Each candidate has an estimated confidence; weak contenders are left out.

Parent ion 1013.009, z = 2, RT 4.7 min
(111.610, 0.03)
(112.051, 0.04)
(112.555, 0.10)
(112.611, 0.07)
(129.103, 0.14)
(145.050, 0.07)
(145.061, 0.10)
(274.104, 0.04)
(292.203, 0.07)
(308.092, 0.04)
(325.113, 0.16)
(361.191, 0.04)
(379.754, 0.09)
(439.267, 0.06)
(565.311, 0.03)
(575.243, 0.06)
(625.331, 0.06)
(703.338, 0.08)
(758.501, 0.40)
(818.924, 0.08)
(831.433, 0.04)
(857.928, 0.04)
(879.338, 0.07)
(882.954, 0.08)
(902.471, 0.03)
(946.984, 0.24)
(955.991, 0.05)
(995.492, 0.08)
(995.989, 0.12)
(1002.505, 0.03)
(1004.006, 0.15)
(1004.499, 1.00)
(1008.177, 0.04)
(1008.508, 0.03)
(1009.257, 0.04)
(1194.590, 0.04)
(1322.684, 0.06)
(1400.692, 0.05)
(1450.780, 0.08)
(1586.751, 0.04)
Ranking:
  [Gln->pyro-Glu]-QAKKGEGAQNQAKKGEGAQN (prob. 0.99)
Modifications: cyclisation to pyroglutamate on the N-terminus; Calculated monoisotopic mass: 2024.0035 Da; Bonds covered: 11 of 19; From protein: Ribosome-binding protein 1 (Rrbp1, Q99PL5); Precursor neutral mass: 2024.003 Da
Labelled peaks:
  439.267 b4
  575.243 y6
  625.331 b6
  703.338 y7
  818.924 b16++
  831.433 y8
  857.928 y17++
  882.954 b18++
  902.471 y9
  946.984 b19++
  995.492 b10
  1004.006 precursor-H2O++
  1004.499 precursor-NH3++
  1194.590 b12
  1322.684 b13
  1400.692 y14
  1450.780 b14
  1586.751 y16

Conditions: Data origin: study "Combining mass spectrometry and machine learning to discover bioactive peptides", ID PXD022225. This one is from Mus musculus. Sample conditions: material: liver; strain: C57BL/KS; genotype: Lepr db/+; health: lean control; time: age 15 weeks. Undigested sample; no protease applied. Fragmentation mode: HCD.